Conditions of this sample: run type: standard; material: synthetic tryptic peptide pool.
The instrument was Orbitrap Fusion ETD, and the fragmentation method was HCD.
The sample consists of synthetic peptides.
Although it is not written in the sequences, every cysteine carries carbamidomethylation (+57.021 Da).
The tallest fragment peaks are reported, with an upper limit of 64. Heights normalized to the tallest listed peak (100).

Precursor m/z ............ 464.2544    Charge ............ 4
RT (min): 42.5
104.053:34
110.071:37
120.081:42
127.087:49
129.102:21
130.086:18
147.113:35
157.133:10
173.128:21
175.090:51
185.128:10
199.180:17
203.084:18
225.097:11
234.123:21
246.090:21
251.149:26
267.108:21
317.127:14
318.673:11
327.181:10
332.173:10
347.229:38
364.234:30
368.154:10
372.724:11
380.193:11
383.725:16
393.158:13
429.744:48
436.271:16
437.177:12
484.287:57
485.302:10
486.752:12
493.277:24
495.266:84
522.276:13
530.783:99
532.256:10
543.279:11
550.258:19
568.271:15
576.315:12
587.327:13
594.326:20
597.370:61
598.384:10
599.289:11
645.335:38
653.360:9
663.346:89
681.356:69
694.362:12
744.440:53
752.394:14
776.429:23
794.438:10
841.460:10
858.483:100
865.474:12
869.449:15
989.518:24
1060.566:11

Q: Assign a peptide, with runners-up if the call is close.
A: IIHETSLAMNFLHSIK 0.99

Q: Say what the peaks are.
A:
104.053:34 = M immonium
110.071:37 = H immonium
120.081:42 = F immonium
127.087:49 = n/a
129.102:21 = y1-H2O
130.086:18 = y1-NH3
147.113:35 = y1
157.133:10 = int LA-CO
173.128:21 = n/a
175.090:51 = int AM-CO
185.128:10 = int LA
199.180:17 = a2
203.084:18 = int AM
225.097:11 = int HS
234.123:21 = n/a
246.090:21 = int MN
251.149:26 = int IH
267.108:21 = int HE
317.127:14 = int AMN
318.673:11 = n/a
327.181:10 = n/a
332.173:10 = b6-H2O++
347.229:38 = y3
364.234:30 = b3
368.154:10 = int HET
372.724:11 = y6++
380.193:11 = int IHE
383.725:16 = n/a
393.158:13 = int MNF
429.744:48 = y7++
436.271:16 = n/a
437.177:12 = n/a
484.287:57 = y4
485.302:10 = n/a
486.752:12 = y8-NH3++
493.277:24 = b4
495.266:84 = y8++
522.276:13 = y9-NH3++
530.783:99 = y9++
532.256:10 = n/a
543.279:11 = y14+++
550.258:19 = n/a
568.271:15 = n/a
576.315:12 = b5-H2O
587.327:13 = y10++
594.326:20 = b5
597.370:61 = y5
598.384:10 = y5 13C
599.289:11 = n/a
645.335:38 = n/a
653.360:9 = a6
663.346:89 = b6-H2O
681.356:69 = b6
694.362:12 = n/a
744.440:53 = y6
752.394:14 = n/a
776.429:23 = b7-H2O
794.438:10 = b7
841.460:10 = y7-NH3
858.483:100 = y7
865.474:12 = b8
869.449:15 = n/a
989.518:24 = y8
1060.566:11 = y9

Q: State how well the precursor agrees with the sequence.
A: theoretical_mz=464.2540; error=+0.8 ppm.

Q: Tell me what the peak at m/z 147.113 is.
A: The identity of the m/z 147.113 peak is y1: the last residue (K), charge 1+.

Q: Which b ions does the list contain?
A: b3, b4, b5, b6, b7 and b8.